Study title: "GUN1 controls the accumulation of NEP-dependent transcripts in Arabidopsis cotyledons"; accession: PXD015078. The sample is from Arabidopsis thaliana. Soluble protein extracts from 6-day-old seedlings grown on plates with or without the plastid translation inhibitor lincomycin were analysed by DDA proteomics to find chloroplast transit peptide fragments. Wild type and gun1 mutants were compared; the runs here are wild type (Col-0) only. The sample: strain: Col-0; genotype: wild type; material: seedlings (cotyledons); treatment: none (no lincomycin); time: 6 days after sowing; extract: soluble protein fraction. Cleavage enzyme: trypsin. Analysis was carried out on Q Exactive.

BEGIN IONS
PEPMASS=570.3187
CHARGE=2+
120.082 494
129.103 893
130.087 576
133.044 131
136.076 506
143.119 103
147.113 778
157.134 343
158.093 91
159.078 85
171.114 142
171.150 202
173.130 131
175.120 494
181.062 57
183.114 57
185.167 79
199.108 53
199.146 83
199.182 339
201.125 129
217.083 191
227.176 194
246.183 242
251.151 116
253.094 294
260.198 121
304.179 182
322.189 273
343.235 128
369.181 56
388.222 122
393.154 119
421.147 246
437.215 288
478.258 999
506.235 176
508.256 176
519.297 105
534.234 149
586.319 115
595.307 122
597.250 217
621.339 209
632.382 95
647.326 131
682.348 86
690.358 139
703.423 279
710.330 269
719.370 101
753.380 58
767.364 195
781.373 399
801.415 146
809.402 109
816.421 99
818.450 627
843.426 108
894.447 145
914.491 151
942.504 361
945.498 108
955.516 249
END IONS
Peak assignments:
147.113: y1
246.183: y2
519.297: y4
632.382: y5
703.423: y6
818.450: y7
955.516: y8
478.258: y8^2+
322.189: b3
437.215: b4
508.256: b5
621.339: b6
781.373: b7
894.447: b8
129.103: y1-H2O
130.087: y1-NH3
801.415: y7-NH3
304.179: b3-H2O
157.134: a2
753.380: a7
251.151: int. LH
253.094: int. HD
133.044: imm C(cam)
Match: ALHDALC[Carbamidomethyl]IVK (firm)
Elemental formula: C50H86N14O14S; Theoretical neutral mass: 1138.6169 Da; Bonds covered: 8 of 9; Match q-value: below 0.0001